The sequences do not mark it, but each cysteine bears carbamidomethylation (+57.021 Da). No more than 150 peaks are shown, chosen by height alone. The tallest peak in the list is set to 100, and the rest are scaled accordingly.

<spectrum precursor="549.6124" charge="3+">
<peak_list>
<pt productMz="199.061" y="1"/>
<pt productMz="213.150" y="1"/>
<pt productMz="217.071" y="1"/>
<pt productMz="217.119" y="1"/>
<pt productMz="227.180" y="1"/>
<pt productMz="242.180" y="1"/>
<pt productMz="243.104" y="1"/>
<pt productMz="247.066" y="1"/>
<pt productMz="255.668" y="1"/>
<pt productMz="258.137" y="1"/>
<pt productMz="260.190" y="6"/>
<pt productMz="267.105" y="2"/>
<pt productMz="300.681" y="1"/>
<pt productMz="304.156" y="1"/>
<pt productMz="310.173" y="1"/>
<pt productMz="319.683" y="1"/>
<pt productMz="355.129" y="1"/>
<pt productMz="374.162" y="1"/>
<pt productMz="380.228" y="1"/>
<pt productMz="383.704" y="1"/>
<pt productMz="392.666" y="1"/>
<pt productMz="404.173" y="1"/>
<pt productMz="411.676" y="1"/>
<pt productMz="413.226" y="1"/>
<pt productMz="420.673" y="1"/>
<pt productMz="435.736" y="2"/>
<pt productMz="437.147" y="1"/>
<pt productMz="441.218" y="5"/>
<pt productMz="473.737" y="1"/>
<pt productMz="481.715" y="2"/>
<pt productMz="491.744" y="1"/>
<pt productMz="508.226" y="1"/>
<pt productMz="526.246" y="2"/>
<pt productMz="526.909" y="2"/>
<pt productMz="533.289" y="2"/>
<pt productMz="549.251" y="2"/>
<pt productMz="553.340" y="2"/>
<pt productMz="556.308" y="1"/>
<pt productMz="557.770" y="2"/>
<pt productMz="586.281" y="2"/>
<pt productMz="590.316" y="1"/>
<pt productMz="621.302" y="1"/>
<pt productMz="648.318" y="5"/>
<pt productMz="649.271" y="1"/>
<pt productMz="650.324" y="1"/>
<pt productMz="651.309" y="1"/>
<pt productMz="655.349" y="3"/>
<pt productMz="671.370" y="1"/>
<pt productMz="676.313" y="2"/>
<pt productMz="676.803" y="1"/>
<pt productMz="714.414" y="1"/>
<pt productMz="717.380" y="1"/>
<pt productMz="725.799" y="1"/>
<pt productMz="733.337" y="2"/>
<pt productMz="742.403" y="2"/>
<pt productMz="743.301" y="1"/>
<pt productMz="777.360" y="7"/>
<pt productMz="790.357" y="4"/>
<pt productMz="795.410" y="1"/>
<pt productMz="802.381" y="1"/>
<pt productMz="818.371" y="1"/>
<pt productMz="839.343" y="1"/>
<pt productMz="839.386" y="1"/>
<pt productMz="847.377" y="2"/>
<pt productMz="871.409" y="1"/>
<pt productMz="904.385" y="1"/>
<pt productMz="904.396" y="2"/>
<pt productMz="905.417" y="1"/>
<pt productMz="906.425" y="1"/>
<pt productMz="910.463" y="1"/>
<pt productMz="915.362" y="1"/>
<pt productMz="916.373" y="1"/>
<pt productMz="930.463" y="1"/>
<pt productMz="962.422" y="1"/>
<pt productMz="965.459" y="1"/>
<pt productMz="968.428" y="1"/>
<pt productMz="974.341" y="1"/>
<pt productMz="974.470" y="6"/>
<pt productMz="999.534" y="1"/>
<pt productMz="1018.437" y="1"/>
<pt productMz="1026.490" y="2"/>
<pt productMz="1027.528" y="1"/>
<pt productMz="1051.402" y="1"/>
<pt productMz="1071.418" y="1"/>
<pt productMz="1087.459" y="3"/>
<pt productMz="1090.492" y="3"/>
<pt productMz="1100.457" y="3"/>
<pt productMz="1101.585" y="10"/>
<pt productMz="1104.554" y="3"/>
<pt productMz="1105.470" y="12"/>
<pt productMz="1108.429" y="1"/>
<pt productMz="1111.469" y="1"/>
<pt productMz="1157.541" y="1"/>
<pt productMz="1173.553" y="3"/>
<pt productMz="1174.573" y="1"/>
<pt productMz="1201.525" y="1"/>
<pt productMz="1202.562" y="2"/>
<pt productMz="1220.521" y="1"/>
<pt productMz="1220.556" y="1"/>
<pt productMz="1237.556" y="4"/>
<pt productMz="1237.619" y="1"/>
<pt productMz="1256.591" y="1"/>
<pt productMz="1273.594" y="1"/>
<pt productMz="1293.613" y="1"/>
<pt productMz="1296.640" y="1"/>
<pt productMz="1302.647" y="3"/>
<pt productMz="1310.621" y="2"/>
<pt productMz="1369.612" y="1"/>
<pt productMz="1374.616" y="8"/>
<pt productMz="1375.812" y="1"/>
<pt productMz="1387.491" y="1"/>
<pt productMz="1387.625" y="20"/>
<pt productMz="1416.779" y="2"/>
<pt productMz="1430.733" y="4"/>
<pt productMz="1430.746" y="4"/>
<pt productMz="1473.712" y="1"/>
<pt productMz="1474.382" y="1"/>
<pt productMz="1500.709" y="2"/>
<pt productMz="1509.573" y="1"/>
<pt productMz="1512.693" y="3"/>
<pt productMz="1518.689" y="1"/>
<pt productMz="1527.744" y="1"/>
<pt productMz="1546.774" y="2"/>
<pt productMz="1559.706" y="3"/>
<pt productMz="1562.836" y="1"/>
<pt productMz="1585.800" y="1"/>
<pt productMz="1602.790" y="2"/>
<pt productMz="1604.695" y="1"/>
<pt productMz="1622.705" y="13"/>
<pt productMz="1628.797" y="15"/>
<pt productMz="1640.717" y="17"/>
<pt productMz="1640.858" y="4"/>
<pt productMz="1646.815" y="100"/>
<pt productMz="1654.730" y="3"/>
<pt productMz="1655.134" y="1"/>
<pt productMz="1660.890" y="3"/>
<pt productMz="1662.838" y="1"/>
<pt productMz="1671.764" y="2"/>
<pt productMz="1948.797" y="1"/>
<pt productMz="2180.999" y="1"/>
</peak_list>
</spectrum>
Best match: TDKKPTAQEDSADLK
Est. probability: 0.99
Mods: none | Precursor error: -0.3 ppm | Backbone bonds with an ion: 9 of 14 | Source protein: Microtubule cross-linking factor 2 (Mtcl2, E1U8D0) | Location: 369-383 | Species: Mus musculus | Observed mass: 1645.815 Da | Order taken from the database: T1-D2, K4-T6, S11-D13
Marked peaks: precursor at 1646.815, b(13) at 1387.625, y(7) at 777.360, y(6) at 648.318, y(13) at 1430.746, y(12) at 1302.647, b(14) at 1500.709, b(10)^2 at 557.770, b(7) at 742.403, y(5) at 533.289, b(8)^2 at 435.736, b(13)-H2O at 1369.612, b(9)-NH3^2 at 491.744, a(7) at 714.414, b(6) at 671.370, y(8) at 905.417, y(14)-H2O at 1527.744, y(11)-NH3 at 1157.541

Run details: The sample analysed here came from Mus musculus. Proteins lysed in SDS/urea, reduced with TCEP, alkylated with iodoacetamide, digested on S-Trap micro columns with trypsin/Lys-C, desalted on C18 SPE; LC-MS/MS on timsTOF Pro 2; replicate 1 in one batch, replicates 2-3 in a second batch. Digested with trypsin. Acquired on timsTOF Pro 2. Processing: isotope clusters collapsed and converted to charge 1; other peaks left as measured.